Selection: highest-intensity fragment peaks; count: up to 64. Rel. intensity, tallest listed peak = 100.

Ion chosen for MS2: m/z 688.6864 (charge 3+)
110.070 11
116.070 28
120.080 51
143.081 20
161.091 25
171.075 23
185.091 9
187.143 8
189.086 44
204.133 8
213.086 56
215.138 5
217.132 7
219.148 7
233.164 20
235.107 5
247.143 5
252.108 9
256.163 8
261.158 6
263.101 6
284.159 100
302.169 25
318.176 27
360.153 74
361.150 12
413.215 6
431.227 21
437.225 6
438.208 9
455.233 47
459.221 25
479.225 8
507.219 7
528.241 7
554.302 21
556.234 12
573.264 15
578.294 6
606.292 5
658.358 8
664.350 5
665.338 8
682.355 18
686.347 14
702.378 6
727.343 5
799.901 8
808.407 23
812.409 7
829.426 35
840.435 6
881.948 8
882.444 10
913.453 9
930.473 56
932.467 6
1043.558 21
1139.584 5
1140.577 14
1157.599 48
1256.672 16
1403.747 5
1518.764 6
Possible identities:
1. STIFPDFVNLTFQVHNGK	very strong
Modified residues: none
Theoretical neutral mass: 2063.0476 Da
Precursor mass error: -5.0 ppm
Measured neutral mass: 2063.037 Da
Interpreted peaks:
* 204.133 = y2
* 318.176 = y3
* 455.233 = y4
* 554.302 = y5
* 682.355 = y6
* 829.426 = y7
* 930.473 = y8
* 1043.558 = y9
* 1157.599 = y10
* 1256.672 = y11
* 1403.747 = y12
* 702.378 = y12 2+
* 1518.764 = y13
* 808.407 = y14 2+
* 881.948 = y15 2+
* 189.086 = b2
* 302.169 = b3
* 437.225 = y4-H2O
* 438.208 = y4-NH3
* 665.338 = y6-NH3
* 913.453 = y8-NH3
* 1139.584 = y10-H2O
* 1140.577 = y10-NH3
* 799.901 = y14-NH3 2+
* 171.075 = b2-H2O
* 284.159 = b3-H2O
* 431.227 = b4-H2O
* 161.091 = a2
* 185.091 = internal PD-CO
* 187.143 = internal TI-CO
* 213.086 = internal PD
* 215.138 = internal TI
* 219.148 = internal FV-CO
* 233.164 = internal IF-CO
* 235.107 = internal DF-CO
* 247.143 = internal FV
* 252.108 = internal HN
* 261.158 = internal IF
* 263.101 = internal DF
* 360.153 = internal FPD
* 459.221 = internal PDFV
* 507.219 = internal FPDF
* 573.264 = internal PDFVN
* 686.347 = internal PDFVNL
* 110.070 = imm. H
* 120.080 = imm. F
* 882.444 = y15 2+ iso1

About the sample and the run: Proteins were proteolysed with trypsin. Instrument: Orbitrap Exploris 480 (fragmentation by HCD).